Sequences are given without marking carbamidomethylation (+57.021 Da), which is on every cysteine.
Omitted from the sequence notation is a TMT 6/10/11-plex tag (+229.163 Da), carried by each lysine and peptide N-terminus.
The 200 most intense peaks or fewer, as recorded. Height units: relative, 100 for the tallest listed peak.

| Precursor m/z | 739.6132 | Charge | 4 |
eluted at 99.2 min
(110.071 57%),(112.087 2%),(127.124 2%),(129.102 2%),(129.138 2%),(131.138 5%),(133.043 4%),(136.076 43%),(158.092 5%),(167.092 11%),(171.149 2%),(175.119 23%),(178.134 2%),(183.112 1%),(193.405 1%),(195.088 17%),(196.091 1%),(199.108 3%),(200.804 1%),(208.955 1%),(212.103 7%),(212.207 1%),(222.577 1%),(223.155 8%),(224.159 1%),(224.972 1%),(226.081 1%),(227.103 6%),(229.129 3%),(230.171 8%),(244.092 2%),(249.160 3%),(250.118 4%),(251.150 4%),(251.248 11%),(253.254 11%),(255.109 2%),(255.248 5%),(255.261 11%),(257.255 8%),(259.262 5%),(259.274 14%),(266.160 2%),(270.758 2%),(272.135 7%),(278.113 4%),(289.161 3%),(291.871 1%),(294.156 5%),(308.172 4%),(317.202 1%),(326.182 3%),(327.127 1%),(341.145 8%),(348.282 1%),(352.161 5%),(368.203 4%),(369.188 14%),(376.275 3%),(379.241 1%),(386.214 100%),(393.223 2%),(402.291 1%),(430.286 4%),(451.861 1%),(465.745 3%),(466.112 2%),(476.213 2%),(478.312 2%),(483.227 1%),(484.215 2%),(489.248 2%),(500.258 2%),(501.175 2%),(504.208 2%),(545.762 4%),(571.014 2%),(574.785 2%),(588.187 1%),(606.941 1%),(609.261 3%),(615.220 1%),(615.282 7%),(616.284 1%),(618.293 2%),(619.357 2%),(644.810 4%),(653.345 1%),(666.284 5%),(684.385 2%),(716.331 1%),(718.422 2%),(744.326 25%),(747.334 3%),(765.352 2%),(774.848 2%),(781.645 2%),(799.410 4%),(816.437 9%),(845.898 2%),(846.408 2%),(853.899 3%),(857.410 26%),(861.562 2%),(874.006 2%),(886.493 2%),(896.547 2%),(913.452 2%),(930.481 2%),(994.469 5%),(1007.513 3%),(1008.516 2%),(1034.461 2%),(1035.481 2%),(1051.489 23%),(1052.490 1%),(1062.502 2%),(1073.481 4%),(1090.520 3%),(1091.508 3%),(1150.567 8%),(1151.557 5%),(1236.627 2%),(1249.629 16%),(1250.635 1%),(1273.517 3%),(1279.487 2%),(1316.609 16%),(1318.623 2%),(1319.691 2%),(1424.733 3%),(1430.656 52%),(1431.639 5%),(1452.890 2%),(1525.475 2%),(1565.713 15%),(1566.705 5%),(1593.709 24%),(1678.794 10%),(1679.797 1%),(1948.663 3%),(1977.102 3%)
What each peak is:
110.07,imm H
112.09,imm R-NH3
127.12,reporter ion
129.14,reporter ion
131.14,reporter ion
133.04,imm C(cam)
136.08,imm Y
158.09,y1-NH3
167.09,internal-GH-CO
175.12,y1
195.09,internal-GH
196.09,internal-GH 13C
199.11,internal-PE-CO
212.10,internal-PN
223.16,internal-HI-CO
224.16,internal-HI-CO 13C
226.08,internal-EN-H2O
227.10,internal-PE
230.17,cleaved tag
244.09,internal-EN
250.12,internal-NY-CO
251.15,internal-HI
272.14,y2-NH3
278.11,internal-NY
289.16,y2
294.16,internal-VGH
308.17,internal-GHI
317.20,b1
327.13,internal-NDP
341.15,internal-PEN
368.20,y3-H2O
369.19,y3-NH3
386.21,y3
393.22,internal-VVGH
402.29,a2
430.29,b2
465.75,b6 2+
483.23,y4-H2O
484.22,y4-NH3
501.18,internal-NCPE
504.21,internal-PENY
545.76,b7 2+
615.28,y5
616.28,y5 13C
684.39,b4-NH3
744.33,y6
799.41,b5-NH3
816.44,b5
853.90,b12 2+
857.41,y7
913.45,b6-NH3
930.48,b6
994.47,y8
1034.46,y9-NH3
1051.49,y9
1052.49,y9 13C
1073.48,b7-NH3
1090.52,b7
1150.57,y10
1249.63,y11
1250.64,y11 13C
1316.61,b9
1430.66,b10
1565.71,a11
1566.71,a11 13C
1593.71,b11
Candidate peptides:
- SIRDDNCPENYIVVGHIENDPNR	very strong, 99%
Theoretical neutral mass: 2954.4144 Da; Matched intensity: 74%; Cleavages seen: 18 of 22; Protein's organism: Mytilus galloprovincialis; Neutral mass: 2954.424 Da

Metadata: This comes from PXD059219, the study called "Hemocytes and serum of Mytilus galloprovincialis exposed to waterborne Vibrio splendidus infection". Sample: Mytilus galloprovincialis. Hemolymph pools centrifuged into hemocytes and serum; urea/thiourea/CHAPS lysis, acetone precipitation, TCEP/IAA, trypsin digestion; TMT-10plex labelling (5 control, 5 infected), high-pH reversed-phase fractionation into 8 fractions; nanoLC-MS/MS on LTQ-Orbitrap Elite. Experimental condition: run type: fraction series; material: hemocytes; tmt mix: 5 control and 5 Vibrio splendidus infected pools; fraction: high pH fraction 3. Proteolysis was carried out with trypsin. Tandem mass spectra were obtained on LTQ Orbitrap Elite.